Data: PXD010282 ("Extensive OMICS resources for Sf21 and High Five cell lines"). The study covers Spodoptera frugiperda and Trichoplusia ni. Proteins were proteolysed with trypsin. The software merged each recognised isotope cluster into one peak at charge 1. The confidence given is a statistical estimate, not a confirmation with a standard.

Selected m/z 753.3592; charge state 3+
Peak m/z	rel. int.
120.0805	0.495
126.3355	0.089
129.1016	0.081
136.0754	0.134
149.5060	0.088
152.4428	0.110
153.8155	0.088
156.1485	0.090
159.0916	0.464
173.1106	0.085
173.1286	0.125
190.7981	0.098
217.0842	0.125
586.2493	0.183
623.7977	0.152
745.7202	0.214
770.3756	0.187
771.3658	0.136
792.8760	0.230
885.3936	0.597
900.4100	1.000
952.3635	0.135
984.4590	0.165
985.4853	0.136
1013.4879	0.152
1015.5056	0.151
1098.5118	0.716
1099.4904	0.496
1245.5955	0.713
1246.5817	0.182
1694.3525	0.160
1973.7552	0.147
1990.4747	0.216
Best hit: LSENDVQNLFNVDLAC(cam)HNR
Posterior probability: 0.90
Formula: C94H148N30O33S; Mass error: +0.5 ppm; Share of listed intensity explained: 53%; Backbone bonds with an ion: 7 of 18; Taxon: Trichoplusia ni; Neutral mass: 2257.056 Da
Fragment ions: immonium F at 120.0805; a2 at 173.1286; y4 at 586.2493; y6 at 770.3756; y7 at 885.3936; b8 at 900.4100; y8 at 984.4590; b9 at 1013.4879; y9 at 1098.5118; y10 at 1245.5955